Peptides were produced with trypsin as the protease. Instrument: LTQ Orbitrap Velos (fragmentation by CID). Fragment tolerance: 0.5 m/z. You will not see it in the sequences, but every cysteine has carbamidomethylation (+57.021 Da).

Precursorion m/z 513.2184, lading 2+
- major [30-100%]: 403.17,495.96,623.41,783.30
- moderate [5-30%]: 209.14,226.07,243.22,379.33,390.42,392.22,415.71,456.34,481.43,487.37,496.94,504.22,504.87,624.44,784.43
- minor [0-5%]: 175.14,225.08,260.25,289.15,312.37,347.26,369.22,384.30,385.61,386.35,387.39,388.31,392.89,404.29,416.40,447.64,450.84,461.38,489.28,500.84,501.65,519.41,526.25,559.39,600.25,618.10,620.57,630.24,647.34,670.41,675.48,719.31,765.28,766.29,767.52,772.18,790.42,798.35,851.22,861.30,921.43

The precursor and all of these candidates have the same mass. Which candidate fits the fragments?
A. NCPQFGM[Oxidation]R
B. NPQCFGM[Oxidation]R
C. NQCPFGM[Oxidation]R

C. The b and y ions that match come to 6 for A, 6 for B and 12 for C.

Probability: 99%
Fragment assignments: 175.14 -> y1 +R; 379.33 -> y3 +GM[Oxidation]; 623.41 -> y5 +PF; 783.30 -> y6 +C; 392.22 -> y6++; 456.34 -> y7++ +Q; 243.22 -> b2 +NQ; 403.17 -> b3 +C; 647.34 -> b5 +PF; 851.22 -> b7 +GM[Oxidation]; 225.08 -> b2-H2O; 226.07 -> b2-NH3; 386.35 -> b3-NH3; 504.22 -> p-H2O++; 387.39 -> b3-NH3 isotope; 404.29 -> b3 isotope; 624.44 -> y5 isotope; 784.43 -> y6 isotope